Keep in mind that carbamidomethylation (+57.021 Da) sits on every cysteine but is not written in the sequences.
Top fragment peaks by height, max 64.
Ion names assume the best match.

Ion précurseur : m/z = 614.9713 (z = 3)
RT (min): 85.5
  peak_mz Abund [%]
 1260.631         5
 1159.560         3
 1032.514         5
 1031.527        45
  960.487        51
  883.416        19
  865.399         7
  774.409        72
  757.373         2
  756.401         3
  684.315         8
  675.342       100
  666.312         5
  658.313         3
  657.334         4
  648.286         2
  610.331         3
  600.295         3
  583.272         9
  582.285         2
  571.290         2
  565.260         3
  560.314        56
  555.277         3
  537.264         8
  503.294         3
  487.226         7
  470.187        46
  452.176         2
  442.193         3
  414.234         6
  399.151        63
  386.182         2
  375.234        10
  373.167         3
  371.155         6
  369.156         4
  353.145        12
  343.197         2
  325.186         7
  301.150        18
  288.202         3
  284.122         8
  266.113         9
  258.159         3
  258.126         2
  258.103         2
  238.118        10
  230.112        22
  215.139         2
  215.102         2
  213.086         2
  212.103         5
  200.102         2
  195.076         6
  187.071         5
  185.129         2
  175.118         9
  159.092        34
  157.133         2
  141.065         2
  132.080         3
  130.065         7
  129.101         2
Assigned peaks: 157.133 -> AI-28 internal | 159.092 -> imm. W | 175.118 -> y1 | 185.129 -> AI internal | 187.071 -> AD internal | 195.076 -> b2-18 | 200.102 -> QA internal | 212.103 -> TQ-18 internal | 213.086 -> b2 | 215.102 -> VD internal | 215.139 -> IT internal | 230.112 -> TQ internal | 266.113 -> b3-18 | 284.122 -> b3 | 288.202 -> y2 | 301.150 -> TQA internal | 325.186 -> ITQ-18 internal | 343.197 -> ITQ internal | 371.155 -> a4 | 375.234 -> y3 | 386.182 -> QAW internal | 399.151 -> b4 | 414.234 -> AITQ internal | 442.193 -> a5 | 452.176 -> b5-18 | 470.187 -> b5 | 487.226 -> TQAW internal | 503.294 -> y4 | 555.277 -> a6 | 560.314 -> y5 | 565.260 -> b6-18 | 571.290 -> y10-18^2 | 583.272 -> b6 | 657.334 -> y6-18 | 658.313 -> y6-17 | 666.312 -> b7-18 | 675.342 -> y6 | 684.315 -> b7 | 756.401 -> y7-18 | 774.409 -> y7 | 865.399 -> b9-18 | 883.416 -> b9 | 960.487 -> y8 | 1031.527 -> y9 | 1260.631 -> y11
Possible sequences:
1. [Gln->pyro-Glu]-QTADAITQAWVDGQSLR - 99%
Formula: C79H123N23O28
Mass error: +0.7 ppm
Explained intensity: 90%
Bond coverage: 15 of 16
From protein: 2-methylcitrate dehydratase (SMACR_01359, A0A8S8ZW27)
Measured neutral mass: 1841.892 Da
Stretches of unproven order: Q1-T2

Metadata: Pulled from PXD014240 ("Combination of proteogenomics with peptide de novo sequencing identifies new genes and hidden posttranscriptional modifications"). Organism of origin: Sordaria macrospora. Sample conditions: strain: R19027 (wild type); genotype: wild type; genome: PRJNA391581; material: mycelium; time: 7 days; medium: BMM liquid medium; method: trypsin digestion, pH 8. Peptides were produced with trypsin as the protease.